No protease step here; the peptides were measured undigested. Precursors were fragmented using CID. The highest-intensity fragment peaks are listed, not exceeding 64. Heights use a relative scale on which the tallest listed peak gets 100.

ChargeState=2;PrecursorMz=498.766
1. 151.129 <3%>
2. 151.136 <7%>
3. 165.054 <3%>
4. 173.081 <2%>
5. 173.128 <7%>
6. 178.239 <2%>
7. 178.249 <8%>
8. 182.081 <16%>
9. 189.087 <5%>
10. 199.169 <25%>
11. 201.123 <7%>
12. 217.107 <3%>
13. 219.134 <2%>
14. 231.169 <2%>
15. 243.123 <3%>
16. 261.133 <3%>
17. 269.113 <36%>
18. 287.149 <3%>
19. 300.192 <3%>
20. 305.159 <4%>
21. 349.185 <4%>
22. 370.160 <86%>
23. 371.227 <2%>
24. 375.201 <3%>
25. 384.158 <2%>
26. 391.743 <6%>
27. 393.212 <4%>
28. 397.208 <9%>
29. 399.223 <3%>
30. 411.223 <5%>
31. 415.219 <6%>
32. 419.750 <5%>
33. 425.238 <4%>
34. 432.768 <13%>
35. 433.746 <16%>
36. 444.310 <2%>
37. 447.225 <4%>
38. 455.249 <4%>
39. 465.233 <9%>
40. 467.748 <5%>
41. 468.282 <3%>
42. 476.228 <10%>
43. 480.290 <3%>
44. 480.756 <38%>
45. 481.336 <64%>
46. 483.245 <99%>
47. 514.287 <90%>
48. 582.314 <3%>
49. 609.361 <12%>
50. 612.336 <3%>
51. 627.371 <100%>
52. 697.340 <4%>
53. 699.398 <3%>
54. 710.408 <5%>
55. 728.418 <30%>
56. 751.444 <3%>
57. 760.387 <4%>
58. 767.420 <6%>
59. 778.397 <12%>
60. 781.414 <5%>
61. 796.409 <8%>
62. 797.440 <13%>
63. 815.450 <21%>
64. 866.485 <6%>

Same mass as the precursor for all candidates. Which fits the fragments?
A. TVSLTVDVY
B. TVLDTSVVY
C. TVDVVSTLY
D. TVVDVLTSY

(D)
b and y ions matched to peaks: 4 for A, 4 for B, 8 for C and 14 for D.

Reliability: secure, 99%
Assigned peaks:
| m/z | ion |
|---|---|
| 182.081 | y1 |
| 269.113 | y2 |
| 370.160 | y3 |
| 483.245 | y4 |
| 582.314 | y5 |
| 697.340 | y6 |
| 796.409 | y7 |
| 201.123 | b2 |
| 300.192 | b3 |
| 415.219 | b4 |
| 514.287 | b5 |
| 627.371 | b6 |
| 728.418 | b7 |
| 815.450 | b8 |
| 465.233 | y4-H2O |
| 778.397 | y7-H2O |
| 397.208 | b4-H2O |
| 609.361 | b6-H2O |
| 710.408 | b7-H2O |
| 797.440 | b8-H2O |
| 173.128 | a2 |
| 189.087 | TS internal |